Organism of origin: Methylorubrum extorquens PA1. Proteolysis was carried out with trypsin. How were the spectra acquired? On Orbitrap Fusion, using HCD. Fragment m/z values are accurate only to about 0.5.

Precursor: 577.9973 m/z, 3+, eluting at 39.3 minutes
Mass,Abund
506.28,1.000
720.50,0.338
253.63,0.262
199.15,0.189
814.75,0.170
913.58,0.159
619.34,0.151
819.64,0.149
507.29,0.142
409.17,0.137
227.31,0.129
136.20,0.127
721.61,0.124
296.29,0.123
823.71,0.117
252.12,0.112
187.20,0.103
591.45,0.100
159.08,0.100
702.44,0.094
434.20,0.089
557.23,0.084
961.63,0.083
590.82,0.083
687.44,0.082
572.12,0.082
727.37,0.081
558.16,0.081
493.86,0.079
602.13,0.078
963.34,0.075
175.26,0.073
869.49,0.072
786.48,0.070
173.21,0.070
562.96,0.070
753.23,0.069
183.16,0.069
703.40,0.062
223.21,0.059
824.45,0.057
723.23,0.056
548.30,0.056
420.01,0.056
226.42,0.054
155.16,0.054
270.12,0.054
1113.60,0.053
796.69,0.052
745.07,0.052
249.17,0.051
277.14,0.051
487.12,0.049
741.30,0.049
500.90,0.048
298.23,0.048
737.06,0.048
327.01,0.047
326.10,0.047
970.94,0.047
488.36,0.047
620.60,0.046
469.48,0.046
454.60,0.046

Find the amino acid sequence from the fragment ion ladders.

The precursor ion at m/z 577.9973 carries charge 3+, so its neutral mass is 1730.970 Da.

From a start of water plus a proton (19.018), the y ions read from the C-terminal end:
y1 175.26: +156.24 = R
y3 409.17: +233.91 = a gap that fits A + Y, or F + S, or H + P, or M(+15.99) + S (order open)
y4 506.28: +97.11 = P
y5 619.34: +113.06 = L/I
y6 720.50: +101.16 = T
y7 819.64: +99.14 = V
Gap between the last y ion and the whole peptide (MH+): 912.34 = a gap of unknown composition

The b series is read from the N-terminus and starts from a proton (1.007):
b2 227.31: +226.30 = a gap that fits E + P, or L/I + L/I (order open)
b3 298.23: +70.92 = A
b? 727.37: +429.14 = a gap of unknown composition
b? 814.75: +87.38 = S
b? 913.58: +98.83 = V
b? 1113.60: +200.02 = a gap that fits A + E, or L/I + S, or T + V (order open)

Combined: {226.30}A{429.14}SVVTLP{233.91}R. These steps give only the mass of each gap. L = Leu or Ile.

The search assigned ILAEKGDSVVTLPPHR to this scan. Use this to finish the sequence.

The gap of 226.30 is IL, calculated 226.168.
The gap of 429.14 is EKGD, calculated 429.186.
The gap of 233.91 is PH, calculated 234.112.
Calculated mass 1730.968 Da; observed 1730.970 Da.

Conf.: 0.99
What each peak is: 506.28: y4, 720.50: y6, 253.63: y4^2, 199.15: a2, 814.75: b8, 913.58: b9, 619.34: y5, 819.64: y7, 507.29: y4 iso1, 409.17: y3, 227.31: b2, 721.61: y6 iso1, 557.23: b11^2, 572.12: precursor-18^3, 727.37: b7, 175.26: y1, 1113.60: b11, 298.23: b3